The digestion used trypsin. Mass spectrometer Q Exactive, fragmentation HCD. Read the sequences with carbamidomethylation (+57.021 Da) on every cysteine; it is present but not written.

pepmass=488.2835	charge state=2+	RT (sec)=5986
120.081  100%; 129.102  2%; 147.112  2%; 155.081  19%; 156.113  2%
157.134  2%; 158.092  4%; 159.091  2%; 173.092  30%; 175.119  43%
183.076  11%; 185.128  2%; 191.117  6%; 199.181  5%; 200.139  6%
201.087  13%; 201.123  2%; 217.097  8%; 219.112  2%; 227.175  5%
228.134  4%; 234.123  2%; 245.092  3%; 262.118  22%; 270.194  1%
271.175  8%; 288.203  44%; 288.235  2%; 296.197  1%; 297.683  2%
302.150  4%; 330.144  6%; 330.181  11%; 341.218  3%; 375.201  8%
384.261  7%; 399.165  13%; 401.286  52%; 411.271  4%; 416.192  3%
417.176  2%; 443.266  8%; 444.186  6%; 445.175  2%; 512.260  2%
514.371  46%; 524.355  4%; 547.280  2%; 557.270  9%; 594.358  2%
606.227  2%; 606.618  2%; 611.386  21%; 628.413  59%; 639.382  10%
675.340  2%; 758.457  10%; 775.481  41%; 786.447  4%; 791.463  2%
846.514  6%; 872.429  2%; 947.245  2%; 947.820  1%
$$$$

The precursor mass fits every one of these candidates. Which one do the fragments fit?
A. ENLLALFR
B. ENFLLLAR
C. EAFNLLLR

The answer is C. Matched b and y ions per candidate: 2 for A, 2 for B and 8 for C.

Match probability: 0.99
Annotation:
  120.081 imm. F
  158.092 y1-NH3
  173.092 a2
  175.119 y1
  183.076 b2-H2O
  191.117 AF-CO internal
  199.181 LL-CO internal
  200.139 NL-CO internal
  201.087 b2
  219.112 AF internal
  227.175 LL internal
  228.134 NL internal
  234.123 FN-CO internal
  262.118 FN internal
  270.194 y2-H2O
  271.175 y2-NH3
  288.203 y2
  330.144 b3-H2O
  341.218 NLL internal
  375.201 FNL internal
  384.261 y3-NH3
  401.286 y3
  444.186 b4-H2O
  445.175 b4-NH3
  514.371 y4
  557.270 b5-H2O
  611.386 y5-NH3
  628.413 y5
  758.457 y6-NH3
  775.481 y6
  846.514 y7